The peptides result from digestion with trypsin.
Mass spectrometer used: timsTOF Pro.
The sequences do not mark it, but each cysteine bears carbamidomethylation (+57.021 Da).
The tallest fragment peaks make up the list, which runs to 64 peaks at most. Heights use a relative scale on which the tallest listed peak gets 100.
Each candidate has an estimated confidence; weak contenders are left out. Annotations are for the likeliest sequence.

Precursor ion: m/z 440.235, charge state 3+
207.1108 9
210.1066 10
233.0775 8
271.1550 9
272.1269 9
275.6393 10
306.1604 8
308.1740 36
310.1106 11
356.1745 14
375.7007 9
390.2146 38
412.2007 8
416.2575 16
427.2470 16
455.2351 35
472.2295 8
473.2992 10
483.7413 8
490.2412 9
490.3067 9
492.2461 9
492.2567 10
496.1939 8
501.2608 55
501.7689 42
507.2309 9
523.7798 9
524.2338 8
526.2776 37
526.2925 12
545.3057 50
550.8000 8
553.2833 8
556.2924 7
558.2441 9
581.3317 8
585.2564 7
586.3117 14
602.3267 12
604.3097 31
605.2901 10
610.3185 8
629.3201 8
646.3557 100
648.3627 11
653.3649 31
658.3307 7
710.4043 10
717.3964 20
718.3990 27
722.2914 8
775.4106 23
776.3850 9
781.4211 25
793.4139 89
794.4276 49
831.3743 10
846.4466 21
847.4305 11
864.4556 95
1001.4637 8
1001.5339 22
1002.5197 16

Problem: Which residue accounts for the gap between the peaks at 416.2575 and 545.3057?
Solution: Between the peaks lies a gap of 129.0482, matching glutamate (E), for which the residue mass is 129.0426.

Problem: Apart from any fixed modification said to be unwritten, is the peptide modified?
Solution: None.

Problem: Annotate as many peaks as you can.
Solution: 416.2575 y3 | 427.2470 a4 | 455.2351 b4 | 492.2567 y8-H2O^2 | 501.2608 y8^2 | 526.2776 b5 | 545.3057 y4 | 550.8000 y9^2 | 586.3117 y10^2 | 629.3201 y5-NH3 | 646.3557 y5 | 775.4106 y6-H2O | 776.3850 y6-NH3 | 793.4139 y6 | 846.4466 y7-H2O | 847.4305 y7-NH3 | 864.4556 y7 | 1001.5339 y8

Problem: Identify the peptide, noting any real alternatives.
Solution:
1) FAVHAFTEQIR: 99%

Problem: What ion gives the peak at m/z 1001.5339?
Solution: Assignment for m/z 1001.5339: y8, i.e. the last 8 residues (HAFTEQIR), charge 1+.

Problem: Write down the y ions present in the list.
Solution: y3, y4, y5, y6, y7, y8, y9 and y10.

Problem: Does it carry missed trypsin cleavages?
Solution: No missed cleavages.